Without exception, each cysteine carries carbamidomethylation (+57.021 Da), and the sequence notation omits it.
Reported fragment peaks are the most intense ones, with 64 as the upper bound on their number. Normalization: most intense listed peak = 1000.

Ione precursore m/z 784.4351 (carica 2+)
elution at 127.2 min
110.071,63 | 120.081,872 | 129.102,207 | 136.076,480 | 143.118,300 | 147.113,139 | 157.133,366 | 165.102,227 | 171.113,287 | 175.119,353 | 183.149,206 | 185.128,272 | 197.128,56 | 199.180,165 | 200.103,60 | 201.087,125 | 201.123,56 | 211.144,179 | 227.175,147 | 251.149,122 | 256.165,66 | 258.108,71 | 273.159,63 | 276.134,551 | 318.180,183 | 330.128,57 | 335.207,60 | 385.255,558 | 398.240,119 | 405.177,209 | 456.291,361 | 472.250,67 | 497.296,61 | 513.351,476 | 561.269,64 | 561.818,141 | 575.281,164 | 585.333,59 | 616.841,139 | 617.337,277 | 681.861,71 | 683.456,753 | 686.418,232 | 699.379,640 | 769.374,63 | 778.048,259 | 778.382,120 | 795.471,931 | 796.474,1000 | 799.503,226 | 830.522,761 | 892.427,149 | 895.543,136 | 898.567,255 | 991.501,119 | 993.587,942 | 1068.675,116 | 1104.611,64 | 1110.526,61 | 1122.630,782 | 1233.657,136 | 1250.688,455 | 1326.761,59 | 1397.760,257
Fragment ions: 120.081 F immonium | 136.076 Y immonium | 143.118 a2+ | 171.113 b2+ | 175.119 y1+ | 183.149 int(PL-CO) | 211.144 int(PL) | 258.108 int(QE) | 276.134 int(FQ) | 318.180 b3+ | 385.255 y3+ | 405.177 int(FQE) | 497.296 y8++ | 513.351 y4+ | 561.818 y9++ | 575.281 b5+ | 616.841 y10-H2O++ | 617.337 y10-NH3++ | 683.456 y6+ | 699.379 y11++ | 830.522 y7+ | 993.587 y8+ | 1104.611 y9-H2O+ | 1122.630 y9+ | 1233.657 y10-NH3+ | 1250.688 y10+ | 1397.760 y11+
Best match: AVFQEYFGIKPLR
Conf.: 0.99
Could also be: n/a
Chemical formula: C76H114N18O18
Backbone bonds with an ion: 9 of 12
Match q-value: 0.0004
Residues whose order the peaks leave open: A1-V2, G8-I9, P11-L12

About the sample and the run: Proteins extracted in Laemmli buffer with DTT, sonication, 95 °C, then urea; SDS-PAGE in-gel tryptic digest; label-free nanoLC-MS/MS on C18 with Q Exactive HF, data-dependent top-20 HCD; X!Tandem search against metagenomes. Experimental condition: organism: microbial mat metagenome (Epsilon- and Gammaproteobacteria); material: filamentous microbial biofilm; setting: shallow-water marine gas vent, about 3 m depth; extract: total protein, Laemmli buffer and urea, in-gel trypsin digest; method: label-free nanoLC-MS/MS, C18, Q Exactive HF, data-dependent acquisition. Digested with trypsin.